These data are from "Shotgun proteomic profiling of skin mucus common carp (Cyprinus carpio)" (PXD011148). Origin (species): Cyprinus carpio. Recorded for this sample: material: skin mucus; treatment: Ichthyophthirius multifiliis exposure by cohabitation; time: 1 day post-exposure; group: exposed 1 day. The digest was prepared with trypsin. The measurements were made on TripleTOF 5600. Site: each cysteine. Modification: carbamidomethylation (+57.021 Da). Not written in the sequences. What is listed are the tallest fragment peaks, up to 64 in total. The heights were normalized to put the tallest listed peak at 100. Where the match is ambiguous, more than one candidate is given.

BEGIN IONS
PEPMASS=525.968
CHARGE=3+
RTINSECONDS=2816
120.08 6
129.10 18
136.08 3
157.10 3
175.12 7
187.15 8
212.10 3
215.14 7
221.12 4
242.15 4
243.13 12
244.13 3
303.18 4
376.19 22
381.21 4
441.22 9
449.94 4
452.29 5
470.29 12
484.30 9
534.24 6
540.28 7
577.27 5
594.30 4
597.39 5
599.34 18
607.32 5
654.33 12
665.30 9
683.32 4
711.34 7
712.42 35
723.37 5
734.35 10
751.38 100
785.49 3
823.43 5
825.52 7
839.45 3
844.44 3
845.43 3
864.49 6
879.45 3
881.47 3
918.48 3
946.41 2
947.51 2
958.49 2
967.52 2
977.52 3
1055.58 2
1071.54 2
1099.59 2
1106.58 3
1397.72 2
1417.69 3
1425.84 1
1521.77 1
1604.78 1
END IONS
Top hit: DLKIEIIPNVHER
P(correct): 0.99
PTMs: none
Theoretical neutral mass: 1574.8780 Da
Explained intensity: 55%
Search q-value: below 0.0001
Matched peaks:
751.38 → y6
712.42 → b6
376.19 → y6^2+
599.34 → b5
243.13 → internal IE
654.33 → y5
734.35 → y6-NH3
441.22 → y3
175.12 → y1
825.52 → b7
540.28 → y4
452.29 → b4-H2O
212.10 → internal PN
1106.58 → y9